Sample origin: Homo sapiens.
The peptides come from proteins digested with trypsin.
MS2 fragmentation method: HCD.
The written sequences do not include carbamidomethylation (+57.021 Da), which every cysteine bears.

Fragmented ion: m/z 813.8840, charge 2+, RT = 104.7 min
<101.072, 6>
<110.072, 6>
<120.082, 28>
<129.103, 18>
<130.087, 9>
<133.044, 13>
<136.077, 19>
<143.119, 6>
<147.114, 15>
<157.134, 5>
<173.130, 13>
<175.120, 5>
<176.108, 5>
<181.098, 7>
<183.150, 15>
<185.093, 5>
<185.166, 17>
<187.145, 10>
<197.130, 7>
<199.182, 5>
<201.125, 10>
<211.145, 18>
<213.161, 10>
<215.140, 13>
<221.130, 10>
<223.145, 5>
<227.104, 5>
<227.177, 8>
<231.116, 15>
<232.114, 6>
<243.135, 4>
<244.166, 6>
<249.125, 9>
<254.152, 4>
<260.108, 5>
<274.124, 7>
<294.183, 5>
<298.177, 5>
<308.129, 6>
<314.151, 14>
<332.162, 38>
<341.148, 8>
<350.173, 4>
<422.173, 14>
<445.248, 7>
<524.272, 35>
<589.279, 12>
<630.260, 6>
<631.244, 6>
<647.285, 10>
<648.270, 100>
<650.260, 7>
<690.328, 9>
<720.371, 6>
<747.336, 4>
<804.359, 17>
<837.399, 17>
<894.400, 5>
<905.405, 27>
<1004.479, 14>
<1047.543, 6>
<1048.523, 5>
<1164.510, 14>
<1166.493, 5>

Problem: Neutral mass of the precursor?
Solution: 1625.753 Da, the result of (m/z minus 1.00728) times 2.

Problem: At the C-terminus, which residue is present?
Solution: That is lysine (K).

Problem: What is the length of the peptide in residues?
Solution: A total of 14 residues.

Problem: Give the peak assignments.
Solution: 147.11 (y1 +K), 422.17 (y3 +N(+0.98)C), 648.27 (y5 +PE), 747.34 (y6 +V), 804.36 (y7 +G), 905.41 (y8 +T), 1004.48 (y9 +V), 1164.51 (y10 +C), 249.13 (b2 +FT), 350.17 (b3 +T), 129.10 (y1-H2O), 130.09 (y1-NH3), 630.26 (y5-H2O), 631.24 (y5-NH3), 231.12 (b2-H2O), 332.16 (b3-H2O), 445.25 (b4-H2O), 221.13 (a2), 173.13 (internal VT-CO), 187.15 (internal TL-CO), 197.13 (internal VP), 201.13 (internal VT), 215.14 (internal TL), 227.10 (internal PE), 232.11 (internal CV-CO), 254.15 (internal GVP), 260.11 (internal CV), 274.12 (internal LC), 120.08 (Imm-F), 133.04 (Imm-C(cam))

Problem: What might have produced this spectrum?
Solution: FTTLCVTGVPEN(+0.98)CK [99%]

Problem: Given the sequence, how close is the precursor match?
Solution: The mass error is +6.5 ppm, as the calculated m/z is 813.8787.

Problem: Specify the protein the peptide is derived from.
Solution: Xanthine dehydrogenase/oxidase (XDH, P47989), residues 1314 to 1327.